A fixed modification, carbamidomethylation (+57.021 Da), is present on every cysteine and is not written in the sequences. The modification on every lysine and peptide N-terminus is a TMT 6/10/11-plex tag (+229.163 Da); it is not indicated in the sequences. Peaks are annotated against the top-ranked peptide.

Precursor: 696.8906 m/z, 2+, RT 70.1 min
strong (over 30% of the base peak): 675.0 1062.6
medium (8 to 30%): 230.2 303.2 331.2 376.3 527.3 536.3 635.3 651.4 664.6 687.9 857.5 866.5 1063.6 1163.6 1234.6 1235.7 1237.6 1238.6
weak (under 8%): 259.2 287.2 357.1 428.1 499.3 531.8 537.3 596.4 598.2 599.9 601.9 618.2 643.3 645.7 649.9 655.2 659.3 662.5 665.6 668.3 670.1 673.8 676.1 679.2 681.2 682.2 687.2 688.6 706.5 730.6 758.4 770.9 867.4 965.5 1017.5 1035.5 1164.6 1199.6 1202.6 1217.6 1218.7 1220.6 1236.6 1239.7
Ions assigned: 1062.6 (y7); 687.9 (precursor-H2O++); 331.2 (b1); 536.3 (y2); 1063.6 (y7 isotope); 866.5 (y5); 303.2 (a1); 635.3 (y3); 376.3 (y1); 527.3 (b3); 857.5 (b6); 531.8 (y7++); 706.5 (y4); 1017.5 (b7); 758.4 (b5); 499.3 (a3); 965.5 (y6); 867.4 (y5 isotope); 428.1 (b2); 537.3 (y2 isotope)
What it could be:
1. TPVCAVCK | very high, 99%
Formula: C54[13C]8H107N13[15N]2O16S2
Calculated monoisotopic mass: 1391.7671 Da
Matched intensity: 57%
From protein: Tensin-2 (Tns2, Q8CGB6)
Residues: 43-50
Species: Mus musculus
Order not shown by the fragments: none

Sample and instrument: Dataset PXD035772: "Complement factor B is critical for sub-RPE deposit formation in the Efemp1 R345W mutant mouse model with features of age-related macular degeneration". The sample under study is from Mus musculus. The peptides result from digestion with trypsin. The peptide ions were fragmented by CID; the mass spectrometer was Orbitrap Fusion Lumos. Fragment tolerance: 0.5 m/z.